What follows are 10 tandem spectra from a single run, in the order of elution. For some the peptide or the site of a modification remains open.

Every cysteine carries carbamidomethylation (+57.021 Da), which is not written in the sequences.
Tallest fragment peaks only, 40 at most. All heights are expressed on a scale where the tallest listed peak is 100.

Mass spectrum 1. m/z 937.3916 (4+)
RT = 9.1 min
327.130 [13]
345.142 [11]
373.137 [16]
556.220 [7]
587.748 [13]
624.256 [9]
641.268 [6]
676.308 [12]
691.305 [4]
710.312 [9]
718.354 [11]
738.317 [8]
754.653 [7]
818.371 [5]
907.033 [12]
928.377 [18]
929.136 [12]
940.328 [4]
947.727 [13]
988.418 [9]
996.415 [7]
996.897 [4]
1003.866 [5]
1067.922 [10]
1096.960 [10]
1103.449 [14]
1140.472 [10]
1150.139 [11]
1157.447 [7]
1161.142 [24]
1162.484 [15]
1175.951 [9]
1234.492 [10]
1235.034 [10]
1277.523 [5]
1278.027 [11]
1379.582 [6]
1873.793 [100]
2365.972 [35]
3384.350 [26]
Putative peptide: AGHPPESSAASNSSTSSGGSGTGAGSRDDEHGDGQDSSSR [60%]
Fragment annotation: y11 2+ = 587.75, b7 = 676.31, b15 2+ = 691.31, y22 2+ = 1067.92, y11-NH3 = 1157.45, y37 3+ = 1161.14, b38 3+ = 1162.48, y27 2+ = 1277.52, b29-H2O 2+ = 1278.03, precursor 2+ = 1873.79, y25 = 2365.97, y36 = 3384.35

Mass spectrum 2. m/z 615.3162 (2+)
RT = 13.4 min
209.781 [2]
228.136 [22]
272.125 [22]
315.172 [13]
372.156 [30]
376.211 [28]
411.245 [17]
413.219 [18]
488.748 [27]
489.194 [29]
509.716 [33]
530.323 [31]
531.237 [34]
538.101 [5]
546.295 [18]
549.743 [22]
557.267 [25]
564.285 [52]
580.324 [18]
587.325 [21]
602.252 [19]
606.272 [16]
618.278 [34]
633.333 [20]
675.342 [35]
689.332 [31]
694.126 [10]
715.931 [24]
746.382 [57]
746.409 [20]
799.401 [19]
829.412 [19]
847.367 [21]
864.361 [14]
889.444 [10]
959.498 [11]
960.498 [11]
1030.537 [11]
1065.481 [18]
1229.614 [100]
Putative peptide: AQAAAAAEAAASAR [90%]
Fragment annotation: y3-H2O = 315.17, b5 = 413.22, y6 = 546.30, y7 = 675.34, y8 = 746.38, y9-H2O = 799.40, y11 = 959.50, y11 iso1 = 960.50, y12 = 1030.54

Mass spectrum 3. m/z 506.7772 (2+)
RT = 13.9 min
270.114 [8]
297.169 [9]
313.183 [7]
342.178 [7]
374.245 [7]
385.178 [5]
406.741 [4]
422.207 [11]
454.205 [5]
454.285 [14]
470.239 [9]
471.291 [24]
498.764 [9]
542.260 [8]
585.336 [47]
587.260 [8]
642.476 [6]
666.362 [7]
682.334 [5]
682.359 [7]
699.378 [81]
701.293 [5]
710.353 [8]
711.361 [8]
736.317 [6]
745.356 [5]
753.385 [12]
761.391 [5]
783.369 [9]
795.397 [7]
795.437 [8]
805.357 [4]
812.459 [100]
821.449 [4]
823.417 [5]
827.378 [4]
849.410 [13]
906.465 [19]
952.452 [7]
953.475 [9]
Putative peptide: AELNNPNIK [99%]
Fragment annotation: int. LNN = 342.18, y3 = 374.25, y7 2+ = 406.74, y4 = 471.29, b5 = 542.26, y5 = 585.34, y6-NH3 = 682.36, y6 = 699.38, b7-NH3 = 736.32, y7-NH3 = 795.44, y7 = 812.46, b8-NH3 = 849.41

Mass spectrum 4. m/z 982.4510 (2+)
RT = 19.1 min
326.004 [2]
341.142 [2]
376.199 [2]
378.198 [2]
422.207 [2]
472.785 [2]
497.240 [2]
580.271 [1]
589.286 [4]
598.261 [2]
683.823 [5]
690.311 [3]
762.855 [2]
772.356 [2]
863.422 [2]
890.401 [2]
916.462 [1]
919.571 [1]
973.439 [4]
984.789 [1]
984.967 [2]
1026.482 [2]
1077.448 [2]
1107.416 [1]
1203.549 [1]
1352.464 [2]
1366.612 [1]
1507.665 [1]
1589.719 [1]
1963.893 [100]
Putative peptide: [Gln->pyro-Glu]-QQTVGTPDQHAGATPDMAR [90%]
Fragment annotation: b3 = 341.14, b4-H2O = 422.21, b5 = 497.24, b6-H2O = 580.27, y5 = 589.29, y13 2+ = 683.82, y6 = 690.31, y15 2+ = 762.86, precursor-H2O 2+ = 973.44, y10 = 1026.48, b12 = 1203.55, y13 = 1366.61, y15-NH3 = 1507.67

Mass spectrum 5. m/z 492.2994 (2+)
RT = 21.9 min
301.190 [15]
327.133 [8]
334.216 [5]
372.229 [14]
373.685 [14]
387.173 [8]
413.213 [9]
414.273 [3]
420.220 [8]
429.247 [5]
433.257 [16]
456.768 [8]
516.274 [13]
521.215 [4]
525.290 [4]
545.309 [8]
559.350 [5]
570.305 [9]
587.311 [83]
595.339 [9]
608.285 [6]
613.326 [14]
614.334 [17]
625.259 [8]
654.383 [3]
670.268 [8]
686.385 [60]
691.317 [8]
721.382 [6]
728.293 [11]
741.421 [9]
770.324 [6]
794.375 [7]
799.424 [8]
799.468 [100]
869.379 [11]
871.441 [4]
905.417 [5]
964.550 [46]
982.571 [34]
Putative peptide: AILVASGAGPK [99%]
Fragment annotation: y3 = 301.19, y4 = 372.23, y5 = 429.25, y6 = 516.27, y7 = 587.31, y8 = 686.39, y9 = 799.47

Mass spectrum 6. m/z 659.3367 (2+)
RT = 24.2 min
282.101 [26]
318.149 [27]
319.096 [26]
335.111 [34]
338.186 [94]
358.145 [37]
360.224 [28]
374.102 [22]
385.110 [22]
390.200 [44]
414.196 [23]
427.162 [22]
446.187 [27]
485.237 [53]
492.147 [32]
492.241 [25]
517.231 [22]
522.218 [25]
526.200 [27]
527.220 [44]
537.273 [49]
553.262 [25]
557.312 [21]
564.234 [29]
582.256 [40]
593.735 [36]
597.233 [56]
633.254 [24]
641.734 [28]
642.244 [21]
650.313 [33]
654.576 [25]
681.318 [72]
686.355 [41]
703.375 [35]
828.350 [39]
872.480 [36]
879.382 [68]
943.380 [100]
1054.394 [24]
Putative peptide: ESSAAVAAAAEAAAK [60%]
Fragment annotation: y4 = 360.22, b5 = 446.19, y10 = 872.48
Looks chimeric with: NMQDM[Oxidation]VEDYR [z=2] - y4 = 582.26, y5 = 681.32, y6 = 828.35, y7 = 943.38

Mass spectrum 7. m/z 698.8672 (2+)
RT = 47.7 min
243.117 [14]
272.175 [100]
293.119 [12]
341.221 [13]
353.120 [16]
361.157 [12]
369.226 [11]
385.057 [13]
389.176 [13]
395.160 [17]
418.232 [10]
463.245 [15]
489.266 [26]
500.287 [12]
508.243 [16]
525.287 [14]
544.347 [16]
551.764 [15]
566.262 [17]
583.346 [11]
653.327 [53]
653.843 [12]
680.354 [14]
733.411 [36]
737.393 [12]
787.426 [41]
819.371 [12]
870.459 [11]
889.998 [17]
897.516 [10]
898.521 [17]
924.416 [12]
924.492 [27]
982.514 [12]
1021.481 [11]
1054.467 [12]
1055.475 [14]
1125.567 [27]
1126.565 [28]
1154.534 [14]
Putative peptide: IDMIHSSILDPR [90%]
Fragment annotation: y2 = 272.18, y4 = 500.29, y7 = 787.43, y8 = 924.49, b10 = 1125.57, b10 iso1 = 1126.57

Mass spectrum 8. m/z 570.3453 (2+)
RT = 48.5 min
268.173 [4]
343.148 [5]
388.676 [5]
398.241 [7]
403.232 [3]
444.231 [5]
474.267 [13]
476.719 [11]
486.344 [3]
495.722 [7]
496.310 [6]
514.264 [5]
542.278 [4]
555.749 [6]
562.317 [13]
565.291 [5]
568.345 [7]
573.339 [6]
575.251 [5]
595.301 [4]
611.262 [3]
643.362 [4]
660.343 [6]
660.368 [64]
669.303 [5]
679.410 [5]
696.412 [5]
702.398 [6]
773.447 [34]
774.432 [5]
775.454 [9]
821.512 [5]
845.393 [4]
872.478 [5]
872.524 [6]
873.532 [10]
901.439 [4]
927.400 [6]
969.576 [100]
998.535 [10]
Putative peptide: GLPVLSVAGAGAK [99%]
Fragment annotation: y5 = 403.23, y6 = 474.27, y7 = 573.34, y8 = 660.37, y9 = 773.45, y10 = 872.52, y11 = 969.58

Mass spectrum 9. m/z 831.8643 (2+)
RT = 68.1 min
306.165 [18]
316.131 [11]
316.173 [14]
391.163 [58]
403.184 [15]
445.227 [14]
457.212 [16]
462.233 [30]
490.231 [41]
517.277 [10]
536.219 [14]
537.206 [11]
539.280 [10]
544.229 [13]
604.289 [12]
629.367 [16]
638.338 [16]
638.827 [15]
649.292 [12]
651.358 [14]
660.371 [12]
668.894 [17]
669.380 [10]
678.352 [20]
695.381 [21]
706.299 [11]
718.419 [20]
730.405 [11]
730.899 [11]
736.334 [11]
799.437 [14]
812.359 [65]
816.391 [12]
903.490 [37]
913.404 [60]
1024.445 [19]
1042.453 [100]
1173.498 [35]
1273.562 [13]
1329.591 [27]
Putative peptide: FDAGVMETYLDDMR [99%]
Fragment annotation: y2 = 306.17, b3-H2O = 316.13, b4 = 391.16, y7 2+ = 457.21, b5 = 490.23, y4 = 536.22, y5 = 649.29, y6 = 812.36, y7 = 913.40, y8-H2O = 1024.45, y8 = 1042.45, y9 = 1173.50, y11 = 1329.59

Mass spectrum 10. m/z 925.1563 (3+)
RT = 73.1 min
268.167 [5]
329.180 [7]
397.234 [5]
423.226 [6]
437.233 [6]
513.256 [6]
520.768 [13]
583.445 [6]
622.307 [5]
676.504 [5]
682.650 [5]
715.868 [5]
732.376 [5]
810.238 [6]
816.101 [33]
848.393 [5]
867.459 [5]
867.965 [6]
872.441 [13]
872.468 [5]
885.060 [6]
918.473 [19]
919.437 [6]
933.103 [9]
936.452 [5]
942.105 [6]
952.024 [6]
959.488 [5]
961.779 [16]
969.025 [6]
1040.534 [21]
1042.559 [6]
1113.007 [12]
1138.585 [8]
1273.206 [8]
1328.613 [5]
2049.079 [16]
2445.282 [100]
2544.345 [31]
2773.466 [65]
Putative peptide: TQVPIWDVPFKPDPIPAPEISEAAR [60%]
Fragment annotation: b3 = 329.18, y10 2+ = 520.77, b15 2+ = 867.46, b15 2+ iso1 = 867.97, y8 = 872.44, y10 = 1040.53, y19 = 2049.08, y22 = 2445.28, y23 = 2544.35

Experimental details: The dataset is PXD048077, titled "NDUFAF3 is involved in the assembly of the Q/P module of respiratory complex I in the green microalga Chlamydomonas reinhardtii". In terms of species, the sample is from Chlamydomonas reinhardtii. Sample details: material: purified mitochondria; extract: immunoprecipitation eluate. The proteins had been digested by trypsin. The data come from Q Exactive.